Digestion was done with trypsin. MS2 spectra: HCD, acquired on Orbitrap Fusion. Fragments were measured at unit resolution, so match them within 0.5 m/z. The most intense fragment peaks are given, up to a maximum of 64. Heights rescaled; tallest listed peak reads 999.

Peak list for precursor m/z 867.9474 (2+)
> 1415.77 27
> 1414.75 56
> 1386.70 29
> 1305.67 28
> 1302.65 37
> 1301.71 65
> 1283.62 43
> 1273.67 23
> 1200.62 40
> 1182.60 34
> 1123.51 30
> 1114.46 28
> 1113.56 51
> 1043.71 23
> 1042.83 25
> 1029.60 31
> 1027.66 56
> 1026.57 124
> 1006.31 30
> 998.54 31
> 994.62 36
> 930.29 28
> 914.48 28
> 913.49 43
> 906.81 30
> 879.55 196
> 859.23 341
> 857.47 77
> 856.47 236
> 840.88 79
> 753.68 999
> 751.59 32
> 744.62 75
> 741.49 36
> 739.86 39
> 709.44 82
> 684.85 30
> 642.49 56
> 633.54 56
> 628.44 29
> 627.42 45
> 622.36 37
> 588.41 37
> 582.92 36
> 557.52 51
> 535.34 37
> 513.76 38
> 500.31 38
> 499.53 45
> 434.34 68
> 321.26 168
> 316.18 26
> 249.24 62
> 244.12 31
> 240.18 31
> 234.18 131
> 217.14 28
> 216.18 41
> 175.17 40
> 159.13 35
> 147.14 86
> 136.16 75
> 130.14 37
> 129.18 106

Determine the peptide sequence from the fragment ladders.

At charge 2+, a precursor m/z of 867.9474 gives a neutral mass of 1733.880 Da.

y ions: C-terminus first, starting mass water plus a proton (19.018):
y1 147.14: +128.12 = K/Q
y2 234.18: +87.04 = S
y3 321.26: +87.08 = S
y4 434.34: +113.08 = L/I
y5 535.34: +101.00 = T
y6 622.36: +87.02 = S
y7 709.44: +87.08 = S
y9 879.55: +170.11 = a gap (could be A + V, or G + L/I, in either order)
y10 994.62: +115.07 = D
y11 1123.51: +128.89 = E
From the end of the y ladder to the whole peptide (MH+): 611.38 = unidentified residues

Reading from the N-terminal end, the b series starts at a proton (1.007):
b 741.49: +740.48 = unidentified residues
b 856.47: +114.98 = D
b 913.49: +57.02 = G
b 1026.57: +113.08 = L/I
b 1113.56: +86.99 = S
b 1200.62: +87.06 = S
b 1301.71: +101.09 = T
b 1414.75: +113.04 = L/I
Spacing between the final b ion and MH+ minus water: 302.13 = unidentified residues

That gives <611.38>EDGLSSTLSS(K/Q); these steps do not settle the rest. L stands for leucine or isoleucine, which have the same mass.

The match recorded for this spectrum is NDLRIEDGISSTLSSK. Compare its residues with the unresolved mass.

NDLRI weighs 611.339, for the gap of 611.38.
Calculated mass 1733.880 Da; observed 1733.880 Da.

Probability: 99%
Fragment assignments: y1 = 147.14, y2 = 234.18, y3 = 321.26, y4 = 434.34, y5 = 535.34, y6 = 622.36, y7 = 709.44, y9 = 879.55, y10 = 994.62, y11 = 1123.51, y14^2 = 753.68, b6 = 741.49, b7 = 856.47, b8 = 913.49, b9 = 1026.57, b10 = 1113.56, b11 = 1200.62, b12 = 1301.71, b13 = 1414.75, y1-H2O = 129.18, y2-H2O = 216.18, b11-H2O = 1182.60, b12-H2O = 1283.62, a9 = 998.54, a12 = 1273.67, precursor-H2O^2 = 859.23, b7+i = 857.47, b8+i = 914.48, b9+i = 1027.66, b10+i = 1114.46, b12+i = 1302.65, b13+i = 1415.77